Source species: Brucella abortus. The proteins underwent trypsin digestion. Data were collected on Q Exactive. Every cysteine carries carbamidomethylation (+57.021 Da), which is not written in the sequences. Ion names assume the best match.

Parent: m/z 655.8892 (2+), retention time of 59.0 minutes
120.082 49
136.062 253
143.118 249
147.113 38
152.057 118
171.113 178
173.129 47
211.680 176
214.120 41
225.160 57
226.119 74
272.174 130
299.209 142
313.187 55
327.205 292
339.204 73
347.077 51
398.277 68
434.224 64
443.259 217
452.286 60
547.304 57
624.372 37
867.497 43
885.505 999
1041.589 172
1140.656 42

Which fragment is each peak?
* 147.11 = y1 +K
* 434.22 = y4 +ATD
* 547.30 = y5 +L
* 885.51 = y8 +PQL
* 443.26 = y8(2+)
* 1041.59 = y10 +GV
* 1140.66 = y11 +V
* 171.11 = b2 +GI
* 327.21 = b4 +VG
* 867.50 = y8-H2O
* 143.12 = a2
* 299.21 = a4
* 226.12 = internal PQ
* 339.20 = internal PQL
* 452.29 = internal PQLL
* 624.37 = internal PQLLAT

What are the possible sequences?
{"GIVGVPQLLATDK": 0.99}

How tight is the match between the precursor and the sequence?
m/z (calc) = 655.8876; error = +2.5 ppm.

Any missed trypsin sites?
Count: 0.

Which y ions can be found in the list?
y1, y4, y5, y8, y10 and y11.

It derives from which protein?
Serine/threonine protein kinase (BruAb1_1407, Q57C97), residues 78 to 90.